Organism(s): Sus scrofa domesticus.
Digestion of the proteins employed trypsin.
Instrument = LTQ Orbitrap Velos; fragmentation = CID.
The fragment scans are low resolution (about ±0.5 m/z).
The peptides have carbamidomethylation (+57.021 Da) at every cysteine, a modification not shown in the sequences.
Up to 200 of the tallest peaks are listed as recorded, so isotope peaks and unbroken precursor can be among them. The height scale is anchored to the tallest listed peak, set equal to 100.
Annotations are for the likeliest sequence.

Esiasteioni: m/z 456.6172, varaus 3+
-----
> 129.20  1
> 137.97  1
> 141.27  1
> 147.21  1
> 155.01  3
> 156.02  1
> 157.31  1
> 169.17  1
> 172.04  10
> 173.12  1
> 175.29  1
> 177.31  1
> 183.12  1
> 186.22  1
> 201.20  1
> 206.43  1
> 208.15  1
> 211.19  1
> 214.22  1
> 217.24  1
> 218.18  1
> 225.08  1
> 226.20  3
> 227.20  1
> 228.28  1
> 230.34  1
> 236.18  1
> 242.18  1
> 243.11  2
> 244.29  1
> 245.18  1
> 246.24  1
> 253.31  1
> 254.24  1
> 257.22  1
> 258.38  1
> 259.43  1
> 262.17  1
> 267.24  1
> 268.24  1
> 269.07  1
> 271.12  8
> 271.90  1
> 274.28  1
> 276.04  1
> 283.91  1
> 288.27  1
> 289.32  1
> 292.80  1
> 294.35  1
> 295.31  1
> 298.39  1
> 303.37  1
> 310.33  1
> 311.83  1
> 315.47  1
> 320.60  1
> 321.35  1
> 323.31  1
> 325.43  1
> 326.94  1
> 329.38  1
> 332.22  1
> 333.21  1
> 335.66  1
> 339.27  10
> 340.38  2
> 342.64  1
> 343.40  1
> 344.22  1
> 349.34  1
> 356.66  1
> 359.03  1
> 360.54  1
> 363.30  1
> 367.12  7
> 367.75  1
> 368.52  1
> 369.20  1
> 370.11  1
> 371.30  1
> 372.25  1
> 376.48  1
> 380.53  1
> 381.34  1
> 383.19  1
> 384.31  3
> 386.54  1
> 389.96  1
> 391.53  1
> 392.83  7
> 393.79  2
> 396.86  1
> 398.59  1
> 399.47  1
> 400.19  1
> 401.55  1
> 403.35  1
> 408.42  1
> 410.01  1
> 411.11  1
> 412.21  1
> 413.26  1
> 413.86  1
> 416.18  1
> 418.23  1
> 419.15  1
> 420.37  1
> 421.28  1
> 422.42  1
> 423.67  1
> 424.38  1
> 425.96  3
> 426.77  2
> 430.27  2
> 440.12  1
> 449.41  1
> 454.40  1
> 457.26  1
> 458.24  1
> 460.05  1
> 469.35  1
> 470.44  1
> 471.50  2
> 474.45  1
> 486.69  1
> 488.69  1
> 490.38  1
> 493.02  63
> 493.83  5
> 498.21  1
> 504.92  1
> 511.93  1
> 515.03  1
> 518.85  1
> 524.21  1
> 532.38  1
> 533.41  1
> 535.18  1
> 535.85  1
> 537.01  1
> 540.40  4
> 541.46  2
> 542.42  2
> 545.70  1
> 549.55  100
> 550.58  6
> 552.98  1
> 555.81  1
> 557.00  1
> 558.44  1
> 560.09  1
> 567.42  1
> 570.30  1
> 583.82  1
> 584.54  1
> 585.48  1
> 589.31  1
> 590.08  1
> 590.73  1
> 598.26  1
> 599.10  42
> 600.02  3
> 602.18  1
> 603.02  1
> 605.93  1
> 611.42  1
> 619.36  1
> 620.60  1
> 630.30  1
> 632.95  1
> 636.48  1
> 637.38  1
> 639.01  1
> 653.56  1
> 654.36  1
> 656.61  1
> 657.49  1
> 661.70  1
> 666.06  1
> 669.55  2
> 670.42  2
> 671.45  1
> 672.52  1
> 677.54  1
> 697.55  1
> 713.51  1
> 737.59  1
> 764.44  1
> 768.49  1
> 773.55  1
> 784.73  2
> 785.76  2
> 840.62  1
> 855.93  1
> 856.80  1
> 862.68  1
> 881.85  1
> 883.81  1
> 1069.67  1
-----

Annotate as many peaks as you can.
ion	m/z
y(9)²⁺	493.02
y(10)²⁺ +L	549.55
y(11)²⁺ +V	599.10
b(2) +GN	172.04
b(3) +V	271.12
b(4) +L	384.31
y(2)-H2O	226.20
y(10)-H2O²⁺	540.40
b(2)-NH3	155.01
a(3)	243.11

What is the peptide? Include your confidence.
GNVLSLSLLRAPK
Confidence: 0.99

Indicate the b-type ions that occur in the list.
b2, b3 and b4.

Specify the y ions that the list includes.
y9, y10 and y11.